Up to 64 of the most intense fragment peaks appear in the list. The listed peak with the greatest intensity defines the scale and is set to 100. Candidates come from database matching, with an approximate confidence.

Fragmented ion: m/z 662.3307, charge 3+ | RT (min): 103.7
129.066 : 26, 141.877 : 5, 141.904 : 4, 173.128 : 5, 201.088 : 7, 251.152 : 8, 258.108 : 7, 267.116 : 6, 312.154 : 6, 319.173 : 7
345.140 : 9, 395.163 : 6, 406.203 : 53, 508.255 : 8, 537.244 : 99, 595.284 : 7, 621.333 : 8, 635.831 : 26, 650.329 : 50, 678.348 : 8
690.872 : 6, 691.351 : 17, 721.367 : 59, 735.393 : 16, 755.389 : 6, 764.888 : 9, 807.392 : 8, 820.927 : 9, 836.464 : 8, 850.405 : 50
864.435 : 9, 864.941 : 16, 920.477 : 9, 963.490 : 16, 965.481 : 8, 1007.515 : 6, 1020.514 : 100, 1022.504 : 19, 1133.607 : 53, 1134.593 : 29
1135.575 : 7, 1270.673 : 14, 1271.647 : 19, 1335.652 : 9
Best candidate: GAESLEQHLGLEALMSSGR, 99%
Modified residues: none
Molecular formula: C82H137N25O30S
Bond coverage: 13 of 18
Protein: Sestrin-2 (SESN2, P58004)
Location: 57-75
Observed mass: 1983.970 Da
Peptide ends: one end was not made by the enzyme
Residues the ladder does not order: G1-A2, L5-Q7, S17-R19
Assigned peaks:
129.066,b2
201.088,internal-AE
251.152,internal-HL
258.108,b3
319.173,y3
345.140,b4
406.203,y4
508.255,internal-LEQH
537.244,y5
635.831,y12^2+
650.329,y6
691.351,y13-NH3^2+
721.367,y7
820.927,y15^2+
850.405,y8
864.435,y16^2+
864.941,y16^2+ isotope
963.490,y9
1020.514,y10
1133.607,y11
1135.575,b11
1270.673,y12
1335.652,b13

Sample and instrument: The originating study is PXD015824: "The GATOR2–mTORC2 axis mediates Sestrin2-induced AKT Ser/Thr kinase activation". Species of origin: Homo sapiens. Proteins were cut into peptides with trypsin. Mass spectrometer: Orbitrap Fusion. Fragmentation method: HCD.